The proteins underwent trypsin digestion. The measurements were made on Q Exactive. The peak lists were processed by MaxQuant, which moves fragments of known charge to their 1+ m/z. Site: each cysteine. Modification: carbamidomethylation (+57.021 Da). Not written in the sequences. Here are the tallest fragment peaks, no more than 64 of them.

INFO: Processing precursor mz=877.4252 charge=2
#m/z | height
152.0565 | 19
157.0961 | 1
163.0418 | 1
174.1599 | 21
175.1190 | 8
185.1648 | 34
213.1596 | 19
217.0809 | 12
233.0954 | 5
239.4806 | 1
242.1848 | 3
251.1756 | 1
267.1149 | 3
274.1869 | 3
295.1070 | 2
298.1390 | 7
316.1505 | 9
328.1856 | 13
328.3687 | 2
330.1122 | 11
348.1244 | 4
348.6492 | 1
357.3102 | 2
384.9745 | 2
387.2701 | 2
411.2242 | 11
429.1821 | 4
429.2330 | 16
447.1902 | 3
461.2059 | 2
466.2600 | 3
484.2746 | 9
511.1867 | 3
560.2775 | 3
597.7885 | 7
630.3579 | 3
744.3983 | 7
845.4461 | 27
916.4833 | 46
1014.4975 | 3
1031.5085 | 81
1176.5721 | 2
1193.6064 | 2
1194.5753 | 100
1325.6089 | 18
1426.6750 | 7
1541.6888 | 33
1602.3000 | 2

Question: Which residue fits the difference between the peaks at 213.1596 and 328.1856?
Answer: The step is 115.0260; aspartate (D) has residue mass 115.0269 and matches it.

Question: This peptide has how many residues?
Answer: 15 residues long.

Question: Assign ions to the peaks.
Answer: 175.1190 = y1 | 274.1869 = y2 | 387.2701 = y3 | 630.3579 = y5 | 744.3983 = y6 | 845.4461 = y7 | 916.4833 = y8 | 1031.5085 = y9 | 1194.5753 = y10 | 597.7885 = y10^2+ | 1325.6089 = y11 | 1426.6750 = y12 | 1541.6888 = y13 | 213.1596 = b2 | 328.1856 = b3 | 429.2330 = b4 | 560.2775 = b5 | 1176.5721 = y10-H2O | 411.2242 = b4-H2O | 185.1648 = a2 | 217.0809 = internal DT | 233.0954 = internal TM | 298.1390 = internal VDT-H2O | 316.1505 = internal VDT | 330.1122 = internal DTM-H2O | 348.1244 = internal DTM | 447.1902 = internal VDTM | 511.1867 = internal DTMY

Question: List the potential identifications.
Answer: IVDTMYN[Deamidated]ATNNELVR
Conf.: 99%
Competing matches: none